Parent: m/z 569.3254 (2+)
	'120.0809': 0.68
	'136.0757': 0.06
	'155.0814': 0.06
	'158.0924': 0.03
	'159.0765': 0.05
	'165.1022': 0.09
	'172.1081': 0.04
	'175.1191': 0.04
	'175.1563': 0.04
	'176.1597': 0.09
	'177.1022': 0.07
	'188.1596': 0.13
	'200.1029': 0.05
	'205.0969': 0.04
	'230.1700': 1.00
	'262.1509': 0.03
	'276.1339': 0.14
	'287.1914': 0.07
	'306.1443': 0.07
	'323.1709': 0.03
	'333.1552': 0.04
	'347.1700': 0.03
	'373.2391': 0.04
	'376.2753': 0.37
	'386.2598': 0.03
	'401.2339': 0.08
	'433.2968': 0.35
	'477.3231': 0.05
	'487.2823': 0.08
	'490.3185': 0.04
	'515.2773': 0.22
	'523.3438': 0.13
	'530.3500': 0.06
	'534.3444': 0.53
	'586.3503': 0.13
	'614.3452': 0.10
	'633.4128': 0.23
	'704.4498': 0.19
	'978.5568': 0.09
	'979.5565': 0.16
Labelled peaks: cleaved tag at 230.1700, immonium F at 120.0809, y3 at 534.3444, y1 at 376.2753, y2 at 433.2968, y4 at 633.4128, y5 at 704.4498, internal FQ at 276.1339, internal GF-CO at 177.1022, b3 at 306.1443, internal QA at 200.1029, b2 at 159.0765, internal GF at 205.0969, internal GFQ at 333.1552, internal QA-CO at 172.1081, internal FQA at 347.1700
Assignment: TGFQAVTGK(tmt)
Posterior probability: 99%
Formula: C48[13C]4H85N12[15N]O15 | Calculated monoisotopic mass: 1136.6393 Da | Precursor error: -2.6 ppm | Explained intensity: 67% | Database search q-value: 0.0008 | From protein: Eukaryotic translation initiation factor 2 subunit 2 (Eif2s2, Q99L45) | Protein's organism: Mus musculus

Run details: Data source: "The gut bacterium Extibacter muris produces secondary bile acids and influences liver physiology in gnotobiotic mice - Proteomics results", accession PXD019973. The sample was prepared from Mus musculus. Recorded for this sample: material: liver. The proteins were cleaved with trypsin. Data were collected on Q Exactive HF.